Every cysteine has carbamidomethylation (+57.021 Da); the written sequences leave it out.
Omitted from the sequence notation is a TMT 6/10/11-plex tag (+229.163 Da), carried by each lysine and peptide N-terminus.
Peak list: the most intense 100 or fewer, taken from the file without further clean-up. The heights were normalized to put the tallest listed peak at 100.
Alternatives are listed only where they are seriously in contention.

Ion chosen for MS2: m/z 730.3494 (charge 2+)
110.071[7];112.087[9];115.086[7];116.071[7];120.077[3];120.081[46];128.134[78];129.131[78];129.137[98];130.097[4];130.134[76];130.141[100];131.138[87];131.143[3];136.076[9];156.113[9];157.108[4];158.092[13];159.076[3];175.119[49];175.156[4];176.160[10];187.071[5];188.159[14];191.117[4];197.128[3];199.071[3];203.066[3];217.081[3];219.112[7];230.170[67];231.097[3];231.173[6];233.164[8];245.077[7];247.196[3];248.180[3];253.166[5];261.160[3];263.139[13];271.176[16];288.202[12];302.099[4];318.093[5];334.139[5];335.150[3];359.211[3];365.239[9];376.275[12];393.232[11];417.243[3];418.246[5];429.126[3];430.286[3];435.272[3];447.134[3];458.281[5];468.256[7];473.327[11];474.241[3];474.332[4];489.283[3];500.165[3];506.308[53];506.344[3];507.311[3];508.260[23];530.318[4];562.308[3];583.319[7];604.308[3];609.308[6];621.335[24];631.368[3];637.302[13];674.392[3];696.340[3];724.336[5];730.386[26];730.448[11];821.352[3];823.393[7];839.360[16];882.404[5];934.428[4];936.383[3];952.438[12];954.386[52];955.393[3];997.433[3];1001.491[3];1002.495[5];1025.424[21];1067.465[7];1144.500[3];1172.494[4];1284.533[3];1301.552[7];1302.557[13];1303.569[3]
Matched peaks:
175.119: y1
288.202: y2
435.272: y3
506.308: y4
621.335: y5
823.393: y7
952.438: y8
1067.465: y9
393.232: b1
508.260: b2
637.302: b3
724.336: b4
839.360: b5
954.386: b6
1025.424: b7
1172.494: b8
157.108: y1-H2O
158.092: y1-NH3
271.176: y2-NH3
418.246: y3-NH3
489.283: y4-NH3
604.308: y5-NH3
934.428: y8-H2O
821.352: b5-H2O
936.383: b6-H2O
365.239: a1
609.308: a3
696.340: a4
997.433: a7
1144.500: a8
159.076: int. N(deam)A-CO
187.071: int. N(deam)A
191.117: int. AF-CO
199.071: int. ES-H2O
203.066: int. SD
217.081: int. ES
219.112: int. AF
233.164: int. FI-CO
245.077: int. DE
261.160: int. FI
302.099: int. DN(deam)A
318.093: int. SDN(deam)
334.139: int. N(deam)AF
447.134: int. DESD
112.087: immonium R-NH3
120.081: immonium F
136.076: immonium Y
230.170: intact tag
128.134: reporter ion
129.131: reporter ion
129.137: reporter ion
130.134: reporter ion
130.141: reporter ion
131.138: reporter ion
131.143: reporter ion
231.173: intact tag iso1
507.311: y4 iso1
955.393: b6 iso1
Suggested sequence: YDESDN(deam)AFIR
Chance of being right: 0.99
PTMs: deamidation on N6
Backbone bonds with an ion: 9 of 9
Order not shown by the fragments: none

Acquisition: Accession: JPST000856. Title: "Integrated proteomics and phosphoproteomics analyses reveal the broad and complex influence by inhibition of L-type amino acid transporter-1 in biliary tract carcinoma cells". The biological source of the sample is Homo sapiens. Experimental condition: strain: KKU-213; material: biliary tract cancer cells; extract: whole proteome. Peptides were generated by digestion with trypsin. Instrument | Q Exactive.